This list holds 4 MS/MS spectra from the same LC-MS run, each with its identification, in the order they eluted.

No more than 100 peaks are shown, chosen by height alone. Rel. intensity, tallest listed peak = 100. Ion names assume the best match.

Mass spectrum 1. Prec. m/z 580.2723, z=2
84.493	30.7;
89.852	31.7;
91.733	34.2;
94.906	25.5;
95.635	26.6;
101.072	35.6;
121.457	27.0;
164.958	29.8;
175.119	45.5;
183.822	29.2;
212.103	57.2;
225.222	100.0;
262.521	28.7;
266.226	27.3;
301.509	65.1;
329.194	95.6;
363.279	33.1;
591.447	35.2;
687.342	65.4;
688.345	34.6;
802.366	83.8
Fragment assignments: 329.194: y_3 | 802.366: y_8 | 687.342: y_7 | 212.103: b_3-H2O | 175.119: y_1 | 101.072: immonium Q | 688.345: y_7 iso1
Interpretation: GTAQDTAADGPR
Est. probability: 90%

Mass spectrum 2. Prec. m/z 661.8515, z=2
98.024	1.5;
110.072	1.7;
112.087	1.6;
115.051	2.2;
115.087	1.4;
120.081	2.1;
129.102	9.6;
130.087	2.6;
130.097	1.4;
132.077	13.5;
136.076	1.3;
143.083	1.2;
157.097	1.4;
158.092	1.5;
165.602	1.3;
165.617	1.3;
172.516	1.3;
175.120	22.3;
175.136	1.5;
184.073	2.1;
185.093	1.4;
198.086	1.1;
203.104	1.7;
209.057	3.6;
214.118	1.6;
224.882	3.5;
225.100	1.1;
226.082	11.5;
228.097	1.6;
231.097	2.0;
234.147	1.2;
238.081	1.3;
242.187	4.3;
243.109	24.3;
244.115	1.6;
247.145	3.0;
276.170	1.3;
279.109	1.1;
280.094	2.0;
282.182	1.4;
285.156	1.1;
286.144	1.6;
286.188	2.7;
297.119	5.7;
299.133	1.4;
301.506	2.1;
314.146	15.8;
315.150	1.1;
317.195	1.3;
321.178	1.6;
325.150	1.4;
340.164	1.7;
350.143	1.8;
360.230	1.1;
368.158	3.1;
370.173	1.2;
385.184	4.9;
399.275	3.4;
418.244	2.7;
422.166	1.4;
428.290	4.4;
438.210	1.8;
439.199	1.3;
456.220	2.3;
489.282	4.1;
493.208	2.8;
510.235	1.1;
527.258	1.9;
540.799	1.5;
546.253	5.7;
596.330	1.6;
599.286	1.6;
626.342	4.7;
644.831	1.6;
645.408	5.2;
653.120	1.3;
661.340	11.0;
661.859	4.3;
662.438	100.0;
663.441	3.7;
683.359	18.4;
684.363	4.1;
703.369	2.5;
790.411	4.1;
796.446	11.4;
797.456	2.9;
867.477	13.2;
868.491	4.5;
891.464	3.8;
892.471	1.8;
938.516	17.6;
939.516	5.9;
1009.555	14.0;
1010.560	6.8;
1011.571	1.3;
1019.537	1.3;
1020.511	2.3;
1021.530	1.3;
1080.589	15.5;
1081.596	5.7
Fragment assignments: 243.109: b_2 | 175.120: y_1 | 683.359: y_7 | 938.516: y_10 | 314.146: b_3 | 1080.589: y_12 | 1009.555: y_11 | 867.477: y_9 | 226.082: b_2-NH3 | 796.446: y_8 | 1010.560: y_11 iso1 | 939.516: y_10 iso1 | 1081.596: y_12 iso1 | 297.119: b_3-NH3 | 385.184: b_4 | 626.342: y_6 | 489.282: y_5 | 684.363: y_7 iso1 | 368.158: b_4-NH3 | 797.456: y_8 iso1 | 418.244: y_4 | 456.220: b_5 | 527.258: b_6 | 438.210: b_5-H2O | 110.072: immonium H | 112.087: immonium R-NH3 | 214.118: int AAA | 244.115: b_2 iso1 | 158.092: y_1-NH3 | 540.799: y_12 2+ | 115.087: int AA-CO | 317.195: y_3 | 439.199: b_5-NH3 | 1011.571: y_11 iso2 | 143.083: int AA | 285.156: int AAAA | 225.100: b_2-H2O | 510.235: b_6-NH3 | 315.150: b_3 iso1
Interpretation: NQAAAALGHATAAR
Est. probability: 99%

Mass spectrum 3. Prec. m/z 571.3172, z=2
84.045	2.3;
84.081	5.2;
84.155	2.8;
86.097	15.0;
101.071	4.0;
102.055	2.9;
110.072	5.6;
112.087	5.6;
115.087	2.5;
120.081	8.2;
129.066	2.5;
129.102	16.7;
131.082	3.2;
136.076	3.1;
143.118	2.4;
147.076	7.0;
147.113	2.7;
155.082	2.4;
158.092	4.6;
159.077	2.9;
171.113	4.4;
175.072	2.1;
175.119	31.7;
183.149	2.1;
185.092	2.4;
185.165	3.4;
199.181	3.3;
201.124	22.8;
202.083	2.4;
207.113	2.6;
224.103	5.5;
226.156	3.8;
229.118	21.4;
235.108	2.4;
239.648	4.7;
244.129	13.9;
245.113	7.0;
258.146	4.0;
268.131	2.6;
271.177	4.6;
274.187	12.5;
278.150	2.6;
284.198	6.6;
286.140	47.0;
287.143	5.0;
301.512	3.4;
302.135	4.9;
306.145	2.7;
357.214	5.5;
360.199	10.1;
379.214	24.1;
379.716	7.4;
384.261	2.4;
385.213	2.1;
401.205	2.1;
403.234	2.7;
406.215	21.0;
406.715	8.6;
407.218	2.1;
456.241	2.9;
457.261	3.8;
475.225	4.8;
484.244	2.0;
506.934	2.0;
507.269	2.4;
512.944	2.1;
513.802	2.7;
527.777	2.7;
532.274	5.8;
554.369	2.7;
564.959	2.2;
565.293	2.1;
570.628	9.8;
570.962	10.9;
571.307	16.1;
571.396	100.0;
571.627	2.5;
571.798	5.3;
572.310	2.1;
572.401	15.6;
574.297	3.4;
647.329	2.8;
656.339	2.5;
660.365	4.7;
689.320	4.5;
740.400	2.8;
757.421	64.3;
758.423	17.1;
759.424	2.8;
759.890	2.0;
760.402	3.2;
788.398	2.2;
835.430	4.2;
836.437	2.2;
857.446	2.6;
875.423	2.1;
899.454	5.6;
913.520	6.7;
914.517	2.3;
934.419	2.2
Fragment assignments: 757.421: y_6 | 286.140: b_3 | 175.119: y_1 | 379.214: y_6 2+ | 201.124: a_2 | 229.118: b_2 | 758.423: y_6 iso1 | 86.097: immonium L/I | 274.187: y_2 | 379.716: y_6 2+ iso1 | 913.520: y_8 | 532.274: y_4 | 112.087: immonium R-NH3 | 357.214: a_4 | 84.081: immonium K-NH3 | 287.143: b_3 iso1 | 660.365: y_5 | 158.092: y_1-NH3 | 171.113: int LG | 258.146: a_3 | 457.261: y_8 2+ | 226.156: int PK | 102.055: immonium E | 740.400: y_6-NH3 | 759.424: y_6 iso2 | 513.802: y_9 2+ | 403.234: y_3 | 268.131: b_3-H2O | 143.118: int LG-CO | 84.045: immonium E-H2O | 914.517: y_8 iso1 | 385.213: b_4 | 484.244: int PKEE
Interpretation: DLGVPKEEVR
Est. probability: 99%

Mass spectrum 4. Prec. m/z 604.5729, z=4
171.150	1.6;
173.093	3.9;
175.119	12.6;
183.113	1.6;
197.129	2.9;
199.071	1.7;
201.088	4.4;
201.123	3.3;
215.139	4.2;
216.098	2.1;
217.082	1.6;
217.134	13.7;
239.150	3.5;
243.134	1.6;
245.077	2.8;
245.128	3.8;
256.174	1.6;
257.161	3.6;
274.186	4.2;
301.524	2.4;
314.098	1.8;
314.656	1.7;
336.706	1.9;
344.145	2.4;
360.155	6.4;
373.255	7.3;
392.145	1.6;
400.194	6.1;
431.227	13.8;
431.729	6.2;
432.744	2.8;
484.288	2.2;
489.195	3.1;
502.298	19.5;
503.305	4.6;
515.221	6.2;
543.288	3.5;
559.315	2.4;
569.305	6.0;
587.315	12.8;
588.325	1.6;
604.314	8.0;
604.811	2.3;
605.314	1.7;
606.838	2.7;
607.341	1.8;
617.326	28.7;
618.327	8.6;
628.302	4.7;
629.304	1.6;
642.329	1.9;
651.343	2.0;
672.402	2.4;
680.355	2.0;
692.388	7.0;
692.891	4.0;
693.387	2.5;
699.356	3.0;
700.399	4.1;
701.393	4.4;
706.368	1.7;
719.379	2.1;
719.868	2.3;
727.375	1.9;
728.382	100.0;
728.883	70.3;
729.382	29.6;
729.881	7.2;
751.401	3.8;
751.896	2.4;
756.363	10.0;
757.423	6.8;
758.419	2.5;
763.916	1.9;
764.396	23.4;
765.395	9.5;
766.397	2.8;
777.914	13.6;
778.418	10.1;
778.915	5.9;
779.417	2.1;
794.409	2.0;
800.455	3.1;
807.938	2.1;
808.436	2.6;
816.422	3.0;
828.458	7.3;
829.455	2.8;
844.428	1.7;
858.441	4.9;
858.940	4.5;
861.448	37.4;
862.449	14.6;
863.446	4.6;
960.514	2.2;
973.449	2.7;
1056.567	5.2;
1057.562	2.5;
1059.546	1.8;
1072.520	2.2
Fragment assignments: 728.382: b_13 2+ | 728.883: b_13 2+ iso1 | 861.448: y_7 | 729.382: b_13 2+ iso2 | 617.326: y_5 | 764.396: y_6 | 502.298: y_4 | 862.449: y_7 iso1 | 431.227: y_7 2+ | 217.134: int PF-CO | 777.914: b_14 2+ | 587.315: b_5 | 175.119: y_1 | 778.418: b_14 2+ iso1 | 765.395: y_6 iso1 | 618.327: y_5 iso1 | 828.458: b_8 | 373.255: y_3 | 729.881: b_13 2+ iso3 | 757.423: b_7 | 360.155: int PFD | 431.729: y_7 2+ iso1 | 515.221: int DRQD | 400.194: int DRQ | 569.305: b_5-H2O | 778.915: b_14 2+ iso2 | 1056.567: b_10 | 858.441: y_15 2+ | 863.446: y_7 iso2 | 503.305: y_4 iso1 | 858.940: y_15 2+ iso1 | 274.186: y_2 | 215.139: int TL | 700.399: b_6 | 245.128: int PF | 257.161: y_2-NH3 | 239.150: b_2-NH3 | 489.195: int PFDE | 197.129: int VP | 245.077: int DE | 829.455: b_8 iso1 | 766.397: y_6 iso2 | 606.838: b_11 2+ | 1057.562: b_10 iso1 | 672.402: a_6 | 344.145: int DEV | 719.868: b_13-NH3 2+ | 484.288: y_4-H2O | 960.514: y_8 | 779.417: b_14 2+ iso3 | 719.379: b_13-H2O 2+ | 794.409: y_13 2+ | 680.355: y_11 2+ | 607.341: b_11 2+ iso1 | 844.428: y_7-NH3 | 217.082: int DE-CO | 256.174: b_2 | 392.145: int FDE
Interpretation: VRETTLGALDRQDVPFDEVVR
Est. probability: 99%

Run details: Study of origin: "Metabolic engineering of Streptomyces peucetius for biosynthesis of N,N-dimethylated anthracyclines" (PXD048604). The sample was obtained from Streptomyces peucetius subsp. caesius. The enzyme used for digestion was trypsin. The instrument was Q Exactive HF, and the fragmentation method was HCD.